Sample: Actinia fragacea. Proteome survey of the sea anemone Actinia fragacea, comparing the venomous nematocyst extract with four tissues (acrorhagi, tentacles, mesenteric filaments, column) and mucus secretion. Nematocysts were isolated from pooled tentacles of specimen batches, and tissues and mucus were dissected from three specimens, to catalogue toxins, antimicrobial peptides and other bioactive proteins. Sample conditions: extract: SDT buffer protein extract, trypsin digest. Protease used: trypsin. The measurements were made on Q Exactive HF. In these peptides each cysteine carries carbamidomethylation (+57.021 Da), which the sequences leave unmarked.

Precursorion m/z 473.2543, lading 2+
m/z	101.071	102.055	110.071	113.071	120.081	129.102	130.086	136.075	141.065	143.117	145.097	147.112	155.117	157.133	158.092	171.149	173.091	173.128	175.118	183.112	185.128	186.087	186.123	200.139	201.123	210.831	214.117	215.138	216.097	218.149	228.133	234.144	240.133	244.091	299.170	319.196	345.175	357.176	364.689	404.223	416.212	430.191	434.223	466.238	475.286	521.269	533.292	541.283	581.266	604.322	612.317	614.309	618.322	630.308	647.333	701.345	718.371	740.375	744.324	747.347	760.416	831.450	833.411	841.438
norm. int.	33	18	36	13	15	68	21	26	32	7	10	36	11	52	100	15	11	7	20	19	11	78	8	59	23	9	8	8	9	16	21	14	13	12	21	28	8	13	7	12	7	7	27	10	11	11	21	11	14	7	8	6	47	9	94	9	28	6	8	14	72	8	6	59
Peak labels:
ion	m/z
y1	147.112
y2	218.149
y3	319.196
y4	434.223
y5	533.292
y6	647.333
y7	760.416
y8	831.450
b2	186.087
b3	299.170
y1-H2O	129.102
y1-NH3	130.086
y2-H2O	200.139
y2-NH3	201.123
y4-H2O	416.212
y6-NH3	630.308
a2	158.092
internal NVDT	430.191
Assignment: NAINVDTAK
Certainty: 99%
Also possible: none close
PTMs: none; Molecular formula: C39H68N12O15; Calculated monoisotopic mass: 944.4927 Da; Intensity explained: 49%; Backbone bonds with an ion: 8 of 8; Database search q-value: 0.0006; Protein: Uncharacterized protein LOC116295133 (LOC116295133, A0A6P8I1G1); Position in protein: 50-58; Residues whose order the peaks leave open: none